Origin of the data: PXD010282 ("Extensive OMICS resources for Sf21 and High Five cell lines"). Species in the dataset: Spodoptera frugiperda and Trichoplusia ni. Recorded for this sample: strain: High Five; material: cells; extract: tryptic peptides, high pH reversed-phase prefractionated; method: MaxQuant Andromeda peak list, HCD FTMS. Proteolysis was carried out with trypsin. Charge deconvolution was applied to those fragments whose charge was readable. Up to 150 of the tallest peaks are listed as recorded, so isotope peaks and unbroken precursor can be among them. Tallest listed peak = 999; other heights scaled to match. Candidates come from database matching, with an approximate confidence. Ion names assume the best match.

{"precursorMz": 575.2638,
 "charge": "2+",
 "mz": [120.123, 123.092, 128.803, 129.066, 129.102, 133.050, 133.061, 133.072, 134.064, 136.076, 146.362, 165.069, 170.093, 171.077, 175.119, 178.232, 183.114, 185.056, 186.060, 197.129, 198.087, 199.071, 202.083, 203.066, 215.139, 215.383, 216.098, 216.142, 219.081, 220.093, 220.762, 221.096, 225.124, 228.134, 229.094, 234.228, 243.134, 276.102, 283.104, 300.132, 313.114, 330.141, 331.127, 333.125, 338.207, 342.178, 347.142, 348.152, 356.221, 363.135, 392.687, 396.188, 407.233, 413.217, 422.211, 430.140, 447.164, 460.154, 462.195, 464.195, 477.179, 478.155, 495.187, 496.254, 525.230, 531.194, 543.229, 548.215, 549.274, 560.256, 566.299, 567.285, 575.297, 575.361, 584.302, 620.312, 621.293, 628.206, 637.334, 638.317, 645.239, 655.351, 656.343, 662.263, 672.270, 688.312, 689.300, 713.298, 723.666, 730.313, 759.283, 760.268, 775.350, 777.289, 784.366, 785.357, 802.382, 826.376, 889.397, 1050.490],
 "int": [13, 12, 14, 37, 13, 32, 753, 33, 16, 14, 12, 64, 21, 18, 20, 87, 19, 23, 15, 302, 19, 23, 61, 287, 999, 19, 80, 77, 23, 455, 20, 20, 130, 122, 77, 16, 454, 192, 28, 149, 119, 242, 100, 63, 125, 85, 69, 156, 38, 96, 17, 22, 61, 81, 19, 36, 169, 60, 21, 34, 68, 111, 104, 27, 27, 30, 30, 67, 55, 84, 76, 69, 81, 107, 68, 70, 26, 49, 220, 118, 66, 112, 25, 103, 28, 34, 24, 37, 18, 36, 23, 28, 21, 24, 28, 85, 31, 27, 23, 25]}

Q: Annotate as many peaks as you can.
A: 133.06 = y(1), 134.06 = y(1)+i, 198.09 = internal-QS-H2O, 202.08 = y(2)-H2O, 203.07 = y(2)-NH3, 215.14 = a(2), 216.10 = internal-QS, 216.14 = a(2)+i, 219.08 = internal-AM(+15.99), 220.09 = y(2), 221.10 = y(2)+i, 225.12 = b(2)-H2O, 228.13 = internal-LN, 229.09 = internal-NN, 243.13 = b(2), 276.10 = internal-M(+15.99)Q, 300.13 = internal-NNA, 330.14 = y(3)-H2O, 331.13 = y(3)-NH3, 333.13 = internal-NAM(+15.99), 338.21 = b(3)-H2O, 342.18 = internal-LNN, 347.14 = internal-AM(+15.99)Q, 348.15 = y(3), 356.22 = b(3), 363.14 = internal-M(+15.99)QS, 413.22 = internal-LNNA, 447.16 = internal-NNAM(+15.99), 477.18 = y(4)-H2O, 495.19 = y(4), 548.22 = y(5)-H2O, 566.30 = b(5)-H2O, 584.30 = b(5), 637.33 = b(6)-H2O, 638.32 = b(6)-NH3, 662.26 = y(6)-H2O, 730.31 = y(7)-CH4SO, 777.29 = y(7)-NH3, 784.37 = b(7)-H2O, 785.36 = b(7)-NH3, 802.38 = b(7)

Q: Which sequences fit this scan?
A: EILNNAM(+15.99)QSN - secure

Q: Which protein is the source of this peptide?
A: Medium-chain specific acyl-CoA dehydrogenase, mitochondrial (LOC113507884, A0A7E5X1R8, Trichoplusia ni), residues 414 to 423.

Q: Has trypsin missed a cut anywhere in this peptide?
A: No missed sites.

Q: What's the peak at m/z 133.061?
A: The annotation at m/z 133.061 is y(1), which stands for the last residue (N), charge 1+.

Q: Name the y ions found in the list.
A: y1, y2, y3 and y4.